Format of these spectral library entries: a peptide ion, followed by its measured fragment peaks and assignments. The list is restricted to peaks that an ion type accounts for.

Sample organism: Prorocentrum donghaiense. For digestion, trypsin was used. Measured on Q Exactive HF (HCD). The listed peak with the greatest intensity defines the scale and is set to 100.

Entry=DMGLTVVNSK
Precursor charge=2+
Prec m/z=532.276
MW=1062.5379
|mz|Abundance|label|
|:---|:---|:---|
|219.079|100|a2|
|247.074|54|b2|
|304.095|49|b3|
|647.369|39|y6|
|817.474|31|y8|
|447.255|28|y4|
|348.187|21|y3|
|546.323|21|y5|
|201.122|17|internal TV|
|234.144|14|y2|
|173.127|14|internal TV-CO|
|129.102|13|y1-H2O|
|147.112|12|y1|
|104.053|7|immonium M|
|254.150|6|internal GLT-H2O|
|800.455|5|y8-NH3|
|371.228|5|internal GLTV|
|331.160|5|y3-NH3|
|272.159|5|internal GLT|
|629.354|4|y6-H2O|
|199.142|3|internal VV|
$$$$
ID confidence: 0.99

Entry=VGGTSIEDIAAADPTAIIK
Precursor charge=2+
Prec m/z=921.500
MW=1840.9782
|mz|Abundance|label|
|:---|:---|:---|
|642.416|100|y6|
|970.558|64|y10|
|1327.694|36|y13|
|899.520|31|y9|
|147.112|29|y1|
|383.228|27|internal PTAI|
|1198.665|24|y12|
|260.197|22|y2|
|757.441|20|y7|
|129.102|20|a2|
|828.480|19|y8|
|1083.653|18|y11|
|497.270|16|b6-H2O|
|384.187|14|b5-H2O|
|297.155|14|b4-H2O|
|214.118|13|b3|
|270.144|13|internal PTA|
|759.347|12|b8|
|130.086|12|y1-NH3|
|216.097|11|internal GGT|
|373.277|10|y3|
|496.310|10|internal PTAII|
|315.165|6|b4|
|201.123|6|internal SI|
|741.347|6|b8-H2O|
|157.096|6|b2|
|444.320|6|y4|
|173.128|5|internal SI-CO|
|445.191|5|internal SIED|
|102.055|5|immonium E|
$$$$
ID confidence: 0.99

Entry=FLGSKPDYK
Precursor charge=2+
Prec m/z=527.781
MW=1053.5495
|mz|Abundance|label|
|:---|:---|:---|
|120.081|100|immonium F|
|233.164|58|a2|
|129.102|50|y1-H2O|
|310.176|33|y2|
|794.400|33|y7|
|522.255|27|y4|
|147.112|21|y1|
|261.159|11|b2|
|130.086|9|y1-NH3|
|745.383|8|b7|
|216.134|5|internal SK|
|136.076|5|immonium Y|
|213.087|5|internal PD|
|376.150|5|internal PDY|
|292.165|5|y2-H2O|
|907.491|4|y8|
|737.378|4|y6|
|255.146|4|internal GSK-H2O|
|504.246|2|y4-H2O|
|776.398|2|y7-H2O|
|650.348|2|y5|
|101.108|2|immonium K|
|273.155|2|internal GSK|
$$$$
ID confidence: 0.99